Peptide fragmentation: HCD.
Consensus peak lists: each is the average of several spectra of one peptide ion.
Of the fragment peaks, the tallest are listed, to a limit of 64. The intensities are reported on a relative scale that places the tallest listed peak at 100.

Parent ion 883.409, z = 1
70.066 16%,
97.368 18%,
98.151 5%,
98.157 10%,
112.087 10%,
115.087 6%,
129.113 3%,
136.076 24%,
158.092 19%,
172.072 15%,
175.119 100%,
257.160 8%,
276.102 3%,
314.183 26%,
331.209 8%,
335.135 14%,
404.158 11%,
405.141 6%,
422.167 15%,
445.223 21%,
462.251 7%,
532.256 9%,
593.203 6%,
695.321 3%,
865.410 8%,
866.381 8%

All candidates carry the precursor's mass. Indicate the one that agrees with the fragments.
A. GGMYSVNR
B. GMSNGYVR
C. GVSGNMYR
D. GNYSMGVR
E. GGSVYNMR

Choice D (GNYSMGVR). Looking at matched b and y ions, we get 1 for A, 3 for B, 1 for C, 6 for D and 1 for E.

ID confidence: 0.99
Matched peaks:
- 175.119: y1 +R
- 331.209: y3 +GV
- 462.251: y4 +M
- 172.072: b2 +GN
- 335.135: b3 +Y
- 422.167: b4 +S
- 445.223: y4-NH3
- 532.256: y5-NH3
- 695.321: y6-NH3
- 404.158: b4-H2O
- 405.141: b4-NH3
- 593.203: b6-NH3
- 866.381: p-NH3
- 276.102: internal SMG
- 112.087: imm R-NH3
- 129.113: imm R
- 136.076: imm Y